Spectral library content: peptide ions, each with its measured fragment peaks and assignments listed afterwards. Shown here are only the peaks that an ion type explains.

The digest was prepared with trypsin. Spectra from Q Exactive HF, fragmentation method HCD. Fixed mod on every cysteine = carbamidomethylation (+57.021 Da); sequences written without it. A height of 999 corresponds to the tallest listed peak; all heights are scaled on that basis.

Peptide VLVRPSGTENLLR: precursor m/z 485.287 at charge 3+
102.056,53 = imm E;
175.119,346 = y1;
185.165,786 = a2;
213.159,306 = b2;
274.189,50 = b5-H2O²⁺;
288.203,81 = y2;
401.284,54 = y3;
515.329,211 = y4;
571.817,63 = y10²⁺;
612.351,55 = y11-H2O²⁺;
612.839,155 = y11-NH3²⁺;
621.351,999 = y11²⁺;
669.386,46 = y12-NH3²⁺;
677.893,531 = y12²⁺;
727.424,354 = parent²⁺;
986.519,49 = y9
Posterior probability: 99%